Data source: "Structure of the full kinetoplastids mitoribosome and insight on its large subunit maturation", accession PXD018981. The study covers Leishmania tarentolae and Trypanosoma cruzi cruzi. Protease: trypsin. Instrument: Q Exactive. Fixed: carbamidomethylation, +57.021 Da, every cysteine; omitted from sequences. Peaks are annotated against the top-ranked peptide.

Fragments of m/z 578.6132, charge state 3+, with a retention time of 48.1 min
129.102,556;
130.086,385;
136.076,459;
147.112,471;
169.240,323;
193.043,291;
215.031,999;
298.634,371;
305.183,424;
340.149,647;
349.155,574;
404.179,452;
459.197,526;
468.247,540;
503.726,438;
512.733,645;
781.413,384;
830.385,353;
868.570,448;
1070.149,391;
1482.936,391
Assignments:
- 147.112: y1
- 305.183: y3
- 468.247: y4
- 781.413: y7
- 459.197: b4
- 298.634: b5^2+
- 349.155: b6^2+
- 512.733: b9^2+
- 129.102: y1-H2O
- 130.086: y1-NH3
- 340.149: b6-H2O^2+
- 404.179: b7-H2O^2+
- 503.726: b9-H2O^2+
- 136.076: imm. Y
Best candidate: HGTYHTQQAIEYGTK, very high, 99%
Chemical formula: C76H112N22O25 | Calculated monoisotopic mass: 1732.8169 Da | Share of listed intensity explained: 68% | Bond coverage: 8 of 14 | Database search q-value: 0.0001 | Residues the ladder does not order: H1-Y4, I10-E11, G13-T14